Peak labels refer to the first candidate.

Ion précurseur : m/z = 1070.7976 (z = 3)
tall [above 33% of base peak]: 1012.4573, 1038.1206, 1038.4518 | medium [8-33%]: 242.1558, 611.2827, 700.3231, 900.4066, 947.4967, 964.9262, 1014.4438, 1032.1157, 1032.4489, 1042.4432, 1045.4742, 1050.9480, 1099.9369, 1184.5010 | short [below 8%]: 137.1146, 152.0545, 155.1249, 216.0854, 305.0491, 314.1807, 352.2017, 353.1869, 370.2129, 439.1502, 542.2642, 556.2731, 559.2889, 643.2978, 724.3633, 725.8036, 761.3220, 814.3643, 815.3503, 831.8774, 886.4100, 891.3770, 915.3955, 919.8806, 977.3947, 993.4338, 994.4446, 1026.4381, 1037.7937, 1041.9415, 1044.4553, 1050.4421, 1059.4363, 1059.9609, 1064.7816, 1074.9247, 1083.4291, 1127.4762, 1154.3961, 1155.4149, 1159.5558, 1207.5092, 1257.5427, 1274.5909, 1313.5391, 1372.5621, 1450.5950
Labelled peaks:
m/z 155.1249: y1
m/z 242.1558: y2
m/z 370.2129: y3
m/z 556.2731: y5
m/z 643.2978: y6
m/z 700.3231: y7
m/z 814.3643: y8
m/z 915.3955: y9
m/z 1012.4573: y10
m/z 1127.4762: y11
m/z 1184.5010: y12
m/z 1313.5391: y13
m/z 1450.5950: y14
m/z 725.8036: y14^2+
m/z 761.3220: y15^2+
m/z 919.8806: y18^2+
m/z 977.3947: y19^2+
m/z 1083.4291: y21^2+
m/z 314.1807: b2
m/z 542.2642: b4
m/z 1045.4742: b8
m/z 1257.5427: b10
m/z 1372.5621: b11
m/z 1042.4432: b18^2+
m/z 1099.9369: b19^2+
m/z 137.1146: y1-H2O
m/z 352.2017: y3-H2O
m/z 353.1869: y3-NH3
m/z 994.4446: y10-H2O
m/z 1074.9247: y21-NH3^2+
m/z 611.2827: b5-H3PO4
m/z 724.3633: b6-H3PO4
m/z 891.3770: b7-H2O
m/z 947.4967: b8-H3PO4
m/z 1159.5558: b10-H3PO4
m/z 1274.5909: b11-H3PO4
m/z 831.8774: b15-H3PO4^2+
m/z 900.4066: b16-H3PO4^2+
m/z 964.9262: b17-H3PO4^2+
m/z 993.4338: b18-H3PO4^2+
m/z 1050.9480: b19-H3PO4^2+
m/z 1038.1206: precursor-H3PO4^3+
m/z 1064.7816: precursor-H2O^3+
m/z 439.1502: internal HEGD
m/z 1038.4518: precursor-H3PO4^3+ iso1
Sequence: FR[Label:13C(6)15N(4)]NNS[Phospho]LSK[Label:13C(6)15N(2)]PDDSTEAHEGDPTNGSGEQSK[Label:13C(6)15N(2)] (confidence 90%) or FR[Label:13C(6)15N(4)]NNSLS[Phospho]K[Label:13C(6)15N(2)]PDDSTEAHEGDPTNGSGEQSK[Label:13C(6)15N(2)] (confidence 10%)
The doubt is over which residue is modified.
Modifications: a heavy SILAC label on R2, phosphorylation on S5, a heavy SILAC label on K8 and a heavy SILAC label on K29
Formula: C107[13C]18H195N32[15N]8O56P
Mass error: -1.1 ppm
Matched intensity: 81%
Source protein: SAM domain-containing protein SAMSN-1 (SAMSN1, Q9NSI8)
Position in protein: 30-58
Taxon: Homo sapiens
Order not shown by the fragments: F1-R2, S5-K8, P9-D10, S12-E14, G25-E26

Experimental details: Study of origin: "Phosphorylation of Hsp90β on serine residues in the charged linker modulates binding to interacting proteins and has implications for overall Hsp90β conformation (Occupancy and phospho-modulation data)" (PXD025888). The specimen is from Homo sapiens. Spectrometer: Orbitrap Fusion.